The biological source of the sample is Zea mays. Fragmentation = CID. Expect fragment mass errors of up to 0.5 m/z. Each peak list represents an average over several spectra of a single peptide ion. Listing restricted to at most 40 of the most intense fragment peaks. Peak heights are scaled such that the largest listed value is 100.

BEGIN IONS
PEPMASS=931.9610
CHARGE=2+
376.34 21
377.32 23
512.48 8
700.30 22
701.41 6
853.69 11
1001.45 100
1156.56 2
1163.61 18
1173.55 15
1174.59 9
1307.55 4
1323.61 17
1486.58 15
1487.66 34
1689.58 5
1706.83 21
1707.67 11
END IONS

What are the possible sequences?
1. (tmt)-FYC(cam)WDTAGQEK(tmt) (confidence 99%)

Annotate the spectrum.
y(1) at 376.34; b(1) at 377.32; a(2) at 512.48; b(3) at 700.30; b(3) isotope at 701.41; b(5) at 1001.45; b(7)-NH3 at 1156.56; y(8) at 1163.61; b(7) at 1173.55; b(7) isotope at 1174.59; y(9) at 1323.61; y(10) at 1486.58; b(10) at 1487.66

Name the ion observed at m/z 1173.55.
Identity of m/z 1173.55: b(7) - the first 7 residues (FYCWDTA), charge 1+.